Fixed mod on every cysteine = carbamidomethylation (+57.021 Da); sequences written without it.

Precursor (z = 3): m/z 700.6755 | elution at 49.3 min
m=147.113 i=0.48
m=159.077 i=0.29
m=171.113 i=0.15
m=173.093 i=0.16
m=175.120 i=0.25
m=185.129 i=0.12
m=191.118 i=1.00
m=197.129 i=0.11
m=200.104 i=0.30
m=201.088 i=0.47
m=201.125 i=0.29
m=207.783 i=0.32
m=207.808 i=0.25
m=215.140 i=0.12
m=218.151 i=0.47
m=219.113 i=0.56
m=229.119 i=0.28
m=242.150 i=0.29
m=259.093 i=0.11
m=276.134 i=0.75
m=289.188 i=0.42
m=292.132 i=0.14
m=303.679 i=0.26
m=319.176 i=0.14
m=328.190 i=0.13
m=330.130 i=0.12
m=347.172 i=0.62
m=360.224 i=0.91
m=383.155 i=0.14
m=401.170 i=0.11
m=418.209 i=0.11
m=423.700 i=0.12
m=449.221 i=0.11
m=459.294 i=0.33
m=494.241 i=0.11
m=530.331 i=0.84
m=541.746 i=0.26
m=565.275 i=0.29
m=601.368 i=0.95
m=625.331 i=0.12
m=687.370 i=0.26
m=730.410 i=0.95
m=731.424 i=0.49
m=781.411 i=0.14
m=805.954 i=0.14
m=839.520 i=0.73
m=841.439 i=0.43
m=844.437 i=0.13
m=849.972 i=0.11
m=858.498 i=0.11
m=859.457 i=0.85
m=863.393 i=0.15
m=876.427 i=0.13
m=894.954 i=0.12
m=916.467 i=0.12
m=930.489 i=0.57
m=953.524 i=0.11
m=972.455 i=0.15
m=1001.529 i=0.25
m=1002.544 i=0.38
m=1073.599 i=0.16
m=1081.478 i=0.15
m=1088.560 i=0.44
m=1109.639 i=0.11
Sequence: not identified

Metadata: Source organism: Burkholderia sp. H5.7(2011). Sample conditions: strain: SRS-46; genome: SAMN08567954; material: cells; treatment: untreated (no uranium); dose: 0 µM uranium; time: 1 day; medium: 4 M medium with 0.04% yeast extract. The protein sample was treated with trypsin for digestion. Mass spectrometer: Q Exactive.